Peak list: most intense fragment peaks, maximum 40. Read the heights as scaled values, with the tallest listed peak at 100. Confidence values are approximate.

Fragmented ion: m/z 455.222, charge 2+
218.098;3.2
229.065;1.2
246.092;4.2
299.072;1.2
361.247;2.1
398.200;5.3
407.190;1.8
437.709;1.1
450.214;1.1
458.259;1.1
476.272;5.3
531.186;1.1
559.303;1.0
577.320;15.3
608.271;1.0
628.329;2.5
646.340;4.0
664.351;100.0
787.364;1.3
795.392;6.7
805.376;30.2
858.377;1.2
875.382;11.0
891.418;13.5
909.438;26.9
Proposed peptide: NMSTDK[hydroxyisobutyryl]K
Assignment confidence: 0.85
Could also be: NMSTDKK[hydroxyisobutyryl] (confidence 0.05)
Same sequence; the site is what is uncertain.
Mods: hydroxyisobutyrylation on K6 | Backbone bonds with an ion: 5 of 6 | Protein's organism: Mus musculus
Fragment ions, taking the likeliest candidate: y2 +K[hydroxyisobutyryl]K 361.247, y3 +D 476.272, y4 +T 577.320, y5 +S 664.351, y6 +M 795.392, y6 2+ 398.200, b2 +NM 246.092, y3-H2O 458.259, y5-H2O 646.340, b2-NH3 229.065, b5-H2O 531.186, a2 218.098, precursor 909.438

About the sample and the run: The sample material stems from Mus musculus. The sample: material: kidney. Digested with trypsin. The instrument used was timsTOF Pro. The software merged each recognised isotope cluster into one peak at charge 1.